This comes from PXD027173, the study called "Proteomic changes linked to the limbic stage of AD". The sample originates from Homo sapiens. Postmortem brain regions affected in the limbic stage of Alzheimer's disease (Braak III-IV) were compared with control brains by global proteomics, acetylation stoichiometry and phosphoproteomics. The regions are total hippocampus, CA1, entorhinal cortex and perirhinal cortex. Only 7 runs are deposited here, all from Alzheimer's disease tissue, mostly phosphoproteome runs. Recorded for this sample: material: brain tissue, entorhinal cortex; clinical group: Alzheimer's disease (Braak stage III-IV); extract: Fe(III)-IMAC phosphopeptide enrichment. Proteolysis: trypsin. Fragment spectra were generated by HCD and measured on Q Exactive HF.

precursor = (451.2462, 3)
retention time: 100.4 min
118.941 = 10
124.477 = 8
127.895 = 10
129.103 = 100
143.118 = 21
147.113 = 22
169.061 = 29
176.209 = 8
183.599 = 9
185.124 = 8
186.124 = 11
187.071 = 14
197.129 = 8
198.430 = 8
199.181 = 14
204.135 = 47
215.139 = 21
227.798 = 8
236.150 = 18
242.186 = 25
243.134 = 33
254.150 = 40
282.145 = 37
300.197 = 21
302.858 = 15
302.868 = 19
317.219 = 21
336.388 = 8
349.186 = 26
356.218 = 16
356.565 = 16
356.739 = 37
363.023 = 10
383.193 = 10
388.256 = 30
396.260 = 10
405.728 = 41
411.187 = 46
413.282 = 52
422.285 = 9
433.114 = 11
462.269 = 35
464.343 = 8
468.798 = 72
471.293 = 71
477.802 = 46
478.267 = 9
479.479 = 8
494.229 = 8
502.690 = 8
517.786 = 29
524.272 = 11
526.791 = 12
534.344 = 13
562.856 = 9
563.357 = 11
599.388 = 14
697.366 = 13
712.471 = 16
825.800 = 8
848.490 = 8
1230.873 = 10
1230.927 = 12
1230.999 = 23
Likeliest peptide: EGLELLKT[+79.9663]AIGK
Estimated probability: 99%
Next best: none close
PTMs: phosphorylation on T8 | Chemical formula: C57H103N14O21P | Share of listed intensity explained: 67% | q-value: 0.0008 | Protein match: Alpha-enolase (ENO1, P06733) | Residues whose order the peaks leave open: E1-G2, K7-T8
Explained peaks:
118.941 = 10 n/a
124.477 = 8 n/a
127.895 = 10 n/a
129.103 = 100 y1-H2O
143.118 = 21 n/a
147.113 = 22 y1
169.061 = 29 b2-H2O
176.209 = 8 n/a
183.599 = 9 n/a
185.124 = 8 n/a
186.124 = 11 y2-H2O
187.071 = 14 b2
197.129 = 8 n/a
198.430 = 8 n/a
199.181 = 14 n/a
204.135 = 47 y2
215.139 = 21 internal LE-CO
227.798 = 8 n/a
236.150 = 18 y5-H3PO4 2+
242.186 = 25 internal LK
243.134 = 33 internal LE
254.150 = 40 n/a
282.145 = 37 b3-H2O
300.197 = 21 n/a
302.858 = 15 n/a
302.868 = 19 n/a
317.219 = 21 y3
336.388 = 8 n/a
349.186 = 26 y6 2+
356.218 = 16 internal LEL
356.565 = 16 n/a
356.739 = 37 y7-H3PO4 2+
363.023 = 10 n/a
383.193 = 10 n/a
388.256 = 30 y4
396.260 = 10 n/a
405.728 = 41 y7 2+
411.187 = 46 b4-H2O
413.282 = 52 y8-H3PO4 2+
422.285 = 9 n/a
433.114 = 11 n/a
462.269 = 35 y8 2+
464.343 = 8 n/a
468.798 = 72 n/a
471.293 = 71 y5-H3PO4
477.802 = 46 y9-H3PO4 2+
478.267 = 9 n/a
479.479 = 8 n/a
494.229 = 8 n/a
502.690 = 8 n/a
517.786 = 29 y9-H2O 2+
524.272 = 11 b5-H2O
526.791 = 12 y9 2+
534.344 = 13 y10-H3PO4 2+
562.856 = 9 y11-H3PO4 2+
563.357 = 11 y11-H3PO4 2+ isotope
599.388 = 14 y6-H3PO4
697.366 = 13 y6
712.471 = 16 y7-H3PO4
825.800 = 8 n/a
848.490 = 8 n/a
1230.873 = 10 n/a
1230.927 = 12 n/a
1230.999 = 23 n/a